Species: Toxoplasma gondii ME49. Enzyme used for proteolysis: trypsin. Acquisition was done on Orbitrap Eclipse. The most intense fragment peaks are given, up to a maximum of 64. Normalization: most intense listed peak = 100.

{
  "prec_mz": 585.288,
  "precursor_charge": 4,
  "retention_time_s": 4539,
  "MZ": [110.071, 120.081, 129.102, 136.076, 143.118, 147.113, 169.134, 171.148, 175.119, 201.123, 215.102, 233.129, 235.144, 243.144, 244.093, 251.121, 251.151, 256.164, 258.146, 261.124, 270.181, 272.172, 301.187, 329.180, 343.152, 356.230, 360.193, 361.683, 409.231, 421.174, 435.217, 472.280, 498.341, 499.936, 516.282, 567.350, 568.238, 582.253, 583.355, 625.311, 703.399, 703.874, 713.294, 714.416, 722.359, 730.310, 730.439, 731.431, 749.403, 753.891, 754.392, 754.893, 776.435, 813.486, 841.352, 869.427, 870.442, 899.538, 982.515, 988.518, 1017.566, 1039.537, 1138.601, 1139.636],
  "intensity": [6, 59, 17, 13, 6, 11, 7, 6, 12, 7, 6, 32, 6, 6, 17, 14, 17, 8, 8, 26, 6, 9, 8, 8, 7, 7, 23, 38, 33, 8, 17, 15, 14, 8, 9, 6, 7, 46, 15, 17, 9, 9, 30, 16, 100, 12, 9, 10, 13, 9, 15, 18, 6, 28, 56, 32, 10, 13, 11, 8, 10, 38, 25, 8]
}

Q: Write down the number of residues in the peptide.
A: Length: 20 residues.

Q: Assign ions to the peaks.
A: 175.119: y1 +R | 272.172: y2 +P | 409.231: y3 +H | 625.311: y5 +TD | 722.359: y6 +P | 361.683: y6²⁺ | 869.427: y7 +F | 435.217: y7²⁺ | 982.515: y8 +L | 1039.537: y9 +G | 1138.601: y10 +V | 749.403: y13²⁺ +PYV | 499.936: y13³⁺ | 251.151: b2 +IH | 582.253: b5 +SED | 713.294: b6 +M | 841.352: b7 +Q | 870.442: y15-NH3²⁺ | 233.129: PY-CO internal | 256.164: VVG internal | 261.124: PY internal | 270.181: VGL internal | 360.193: PYV internal | 516.282: PYVVG internal | 110.071: immonium H | 120.081: immonium F | 136.076: immonium Y

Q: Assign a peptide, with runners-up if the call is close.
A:
* IHSEDMQPYVVGLFPTDHPR (99%)

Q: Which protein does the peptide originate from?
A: Cell-cycle-control protein (Translation regulation), putative (TGME49_320430, A0A125YY09), residues 1034 to 1053.